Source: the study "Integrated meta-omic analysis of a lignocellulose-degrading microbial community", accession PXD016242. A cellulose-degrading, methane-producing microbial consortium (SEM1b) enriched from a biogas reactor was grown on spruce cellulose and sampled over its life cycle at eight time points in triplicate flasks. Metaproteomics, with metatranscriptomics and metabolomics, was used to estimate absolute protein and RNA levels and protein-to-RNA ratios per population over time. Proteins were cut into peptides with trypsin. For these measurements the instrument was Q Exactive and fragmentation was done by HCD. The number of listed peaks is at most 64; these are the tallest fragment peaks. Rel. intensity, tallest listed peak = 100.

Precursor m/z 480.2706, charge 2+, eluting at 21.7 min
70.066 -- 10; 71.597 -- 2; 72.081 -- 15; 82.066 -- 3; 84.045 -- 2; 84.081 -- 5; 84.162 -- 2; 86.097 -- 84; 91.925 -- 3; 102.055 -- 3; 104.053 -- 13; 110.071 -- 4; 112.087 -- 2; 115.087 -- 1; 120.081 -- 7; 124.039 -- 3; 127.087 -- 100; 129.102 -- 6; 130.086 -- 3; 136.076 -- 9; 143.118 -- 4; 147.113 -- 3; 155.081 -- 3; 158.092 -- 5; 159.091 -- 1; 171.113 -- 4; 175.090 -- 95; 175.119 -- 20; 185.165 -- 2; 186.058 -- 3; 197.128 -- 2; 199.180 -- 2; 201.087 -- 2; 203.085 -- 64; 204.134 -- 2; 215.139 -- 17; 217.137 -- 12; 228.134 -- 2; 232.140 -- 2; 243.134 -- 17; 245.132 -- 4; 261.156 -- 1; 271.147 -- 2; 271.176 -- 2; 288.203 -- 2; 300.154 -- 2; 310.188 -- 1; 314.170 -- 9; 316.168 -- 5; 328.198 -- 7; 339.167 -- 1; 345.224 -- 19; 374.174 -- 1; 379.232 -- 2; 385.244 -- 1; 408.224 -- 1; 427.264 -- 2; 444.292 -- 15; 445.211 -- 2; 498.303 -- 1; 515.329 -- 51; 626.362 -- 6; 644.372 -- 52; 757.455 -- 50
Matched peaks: 175.090 is a2, 86.097 is L/I immonium, 203.085 is b2, 644.372 is y6, 515.329 is y5, 757.455 is y7, 175.119 is y1, 345.224 is y3, 215.139 is internal LE-CO, 243.134 is internal LE, 72.081 is V immonium, 444.292 is y4, 104.053 is M immonium, 217.137 is internal ML-CO, 314.170 is internal LEA, 328.198 is y3-NH3, 626.362 is y6-H2O, 158.092 is y1-NH3, 316.168 is b3, 171.113 is internal AV, 143.118 is internal AV-CO, 245.132 is internal ML, 102.055 is E immonium, 201.087 is internal EA, 271.176 is y2-NH3, 427.264 is y4-NH3, 288.203 is y2, 84.045 is E-H2O immonium, 112.087 is R-NH3 immonium, 228.134 is internal AVG, 445.211 is b4, 379.232 is y7^2+, 300.154 is internal EAV, 498.303 is y5-NH3, 374.174 is internal MLE
Best hit: AMLEAVGLR (secure)
Modified residues: none
Elemental formula: C41H74N12O12S
Theoretical neutral mass: 958.5270 Da
Matched intensity: 76%
Taxon: Coprothermobacter proteolyticus
Measured neutral mass: 958.527 Da
Residues whose order the peaks leave open: A1-M2